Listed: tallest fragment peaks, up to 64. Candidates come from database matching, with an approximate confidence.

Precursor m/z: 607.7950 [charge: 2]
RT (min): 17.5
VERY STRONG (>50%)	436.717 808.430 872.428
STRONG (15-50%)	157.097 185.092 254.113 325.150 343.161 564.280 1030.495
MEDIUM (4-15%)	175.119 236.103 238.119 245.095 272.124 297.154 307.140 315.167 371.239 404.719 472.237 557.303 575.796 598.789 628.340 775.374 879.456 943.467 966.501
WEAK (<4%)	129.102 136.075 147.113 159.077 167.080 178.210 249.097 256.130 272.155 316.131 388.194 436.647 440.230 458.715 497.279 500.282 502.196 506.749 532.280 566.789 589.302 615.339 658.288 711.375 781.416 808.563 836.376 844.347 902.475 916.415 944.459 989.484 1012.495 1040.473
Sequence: SPSAPM(+15.99)AGEPVR
Posterior probability: 99%
Molecular formula: C50H83N15O18S
Mass error: -0.6 ppm
Explained intensity: 93%
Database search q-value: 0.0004
Precursor neutral mass: 1213.575 Da
Residues whose order the peaks leave open: P10-V11
Interpreted peaks: 175.119 is y1 | 371.239 is y3 | 500.282 is y4 | 557.303 is y5 | 628.340 is y6 | 775.374 is y7 | 388.194 is y7++ | 872.428 is y8 | 436.717 is y8++ | 943.467 is y9 | 472.237 is y9++ | 1030.495 is y10 | 564.280 is y11++ | 185.092 is b2 | 272.124 is b3 | 343.161 is b4 | 658.288 is b7 | 844.347 is b9 | 1040.473 is b11 | 711.375 is y7-CH4SO | 808.430 is y8-CH4SO | 404.719 is y8-CH4SO++ | 879.456 is y9-CH4SO | 440.230 is y9-CH4SO++ | 966.501 is y10-CH4SO | 1012.495 is y10-H2O | 506.749 is y10-H2O++ | 532.280 is y11-CH4SO++ | 167.080 is b2-H2O | 254.113 is b3-H2O | 325.150 is b4-H2O | 157.097 is a2 | 315.167 is a4 | 575.796 is precursor-CH4SO++ | 598.789 is precursor-H2O++ | 159.077 is internal-SA | 238.119 is internal-PSA-H2O | 245.095 is internal-PM(+15.99) | 256.130 is internal-PSA | 316.131 is internal-APM(+15.99) | 502.196 is internal-PM(+15.99)AGE | 944.459 is y9 isotope

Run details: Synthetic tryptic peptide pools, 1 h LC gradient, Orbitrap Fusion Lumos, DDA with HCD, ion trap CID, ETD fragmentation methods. Conditions of this sample: run type: standard; material: synthetic tryptic peptide pool. Fragmentation type: HCD. Source: synthetic peptides.